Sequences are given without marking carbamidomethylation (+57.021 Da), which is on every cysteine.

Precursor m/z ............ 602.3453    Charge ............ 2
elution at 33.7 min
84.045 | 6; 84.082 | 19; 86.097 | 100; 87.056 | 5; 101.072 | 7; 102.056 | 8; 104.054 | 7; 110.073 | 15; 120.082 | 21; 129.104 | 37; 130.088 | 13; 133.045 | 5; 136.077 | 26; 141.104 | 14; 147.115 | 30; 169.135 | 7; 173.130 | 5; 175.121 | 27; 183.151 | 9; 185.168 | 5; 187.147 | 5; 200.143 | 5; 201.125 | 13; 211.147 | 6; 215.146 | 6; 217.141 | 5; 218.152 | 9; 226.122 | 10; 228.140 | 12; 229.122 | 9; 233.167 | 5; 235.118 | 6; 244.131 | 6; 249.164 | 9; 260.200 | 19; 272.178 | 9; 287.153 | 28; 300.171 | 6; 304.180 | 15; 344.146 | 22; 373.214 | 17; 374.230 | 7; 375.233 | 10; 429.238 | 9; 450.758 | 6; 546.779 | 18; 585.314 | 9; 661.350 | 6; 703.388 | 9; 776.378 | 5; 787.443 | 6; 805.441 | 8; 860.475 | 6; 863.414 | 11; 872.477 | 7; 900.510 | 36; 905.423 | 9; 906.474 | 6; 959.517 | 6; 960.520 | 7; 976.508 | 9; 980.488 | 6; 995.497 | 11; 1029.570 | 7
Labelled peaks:
175.121  y1 +R
304.180  b2 +FR
787.443  b7
900.510  b8 +I
450.758  b8++
1029.570  b9 +E
287.153  b2-NH3
84.045  imm E-H2O
86.097  imm L/I
102.056  imm E
104.054  imm M
120.082  imm F
Peptide matches:
#1 FRPAAMLIER: 50%
Observed mass: 1202.676 Da

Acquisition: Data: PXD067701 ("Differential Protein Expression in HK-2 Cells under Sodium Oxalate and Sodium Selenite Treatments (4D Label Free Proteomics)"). The origin of the sample is Homo sapiens. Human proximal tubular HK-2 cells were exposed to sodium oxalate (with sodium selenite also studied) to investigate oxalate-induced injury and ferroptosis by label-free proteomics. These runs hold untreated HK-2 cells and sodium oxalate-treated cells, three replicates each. Recorded for this sample: strain: HK-2; material: cells. Proteolytic enzyme: trypsin. The mass spectrometer used was Q Exactive, with HCD as the fragmentation method.